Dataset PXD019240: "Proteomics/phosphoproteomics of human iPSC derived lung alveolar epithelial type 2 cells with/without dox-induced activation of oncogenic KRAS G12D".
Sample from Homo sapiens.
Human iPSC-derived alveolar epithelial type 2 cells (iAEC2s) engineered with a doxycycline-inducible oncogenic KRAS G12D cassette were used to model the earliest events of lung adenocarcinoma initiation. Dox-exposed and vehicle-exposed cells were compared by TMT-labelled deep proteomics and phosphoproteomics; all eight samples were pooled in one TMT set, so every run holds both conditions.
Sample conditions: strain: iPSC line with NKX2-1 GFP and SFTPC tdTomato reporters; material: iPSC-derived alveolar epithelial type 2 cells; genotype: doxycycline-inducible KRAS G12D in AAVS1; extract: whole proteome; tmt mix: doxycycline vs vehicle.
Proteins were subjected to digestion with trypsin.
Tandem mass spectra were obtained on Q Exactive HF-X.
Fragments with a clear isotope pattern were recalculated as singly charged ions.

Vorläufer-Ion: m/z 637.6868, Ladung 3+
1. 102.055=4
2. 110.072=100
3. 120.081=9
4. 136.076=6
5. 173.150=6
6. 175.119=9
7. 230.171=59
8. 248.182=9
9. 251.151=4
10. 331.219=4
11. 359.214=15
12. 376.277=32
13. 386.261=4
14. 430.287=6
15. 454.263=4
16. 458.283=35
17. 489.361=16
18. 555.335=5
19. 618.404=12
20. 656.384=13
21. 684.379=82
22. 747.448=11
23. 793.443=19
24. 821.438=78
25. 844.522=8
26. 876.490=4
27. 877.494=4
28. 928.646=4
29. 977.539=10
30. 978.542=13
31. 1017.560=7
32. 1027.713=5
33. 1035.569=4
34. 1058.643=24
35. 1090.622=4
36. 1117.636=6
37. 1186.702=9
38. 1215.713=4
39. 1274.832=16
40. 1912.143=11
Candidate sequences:
#1 (+229.16)-EVPEHITEEELK(+229.16) (almost certain)
Calculated monoisotopic mass: 1910.0403 Da
Mass error: -0.9 ppm
Intensity explained: 78%
Backbone bonds with an ion: 11 of 11
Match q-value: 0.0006
Protein match: tRNA methyltransferase 10 homolog C (TRMT10C, Q7L0Y3)
Protein positions: 107-118
Organism: Homo sapiens
Neutral mass: 1910.039 Da
Fragment ions: 110.072: imm(H); 684.379: b4; 821.438: b5; 230.171: tag ion; 458.283: b2; 376.277: y1; 793.443: a5; 489.361: y2; 359.214: b1; 656.384: a4; 618.404: y3; 747.448: y4; 977.539: y6; 1017.560: b7-18; 430.287: a2; 555.335: b3; 1090.622: y7; 877.494: y5+i; 251.151: HI internal; 876.490: y5; 331.219: a1; 1035.569: b7; 102.055: imm(E)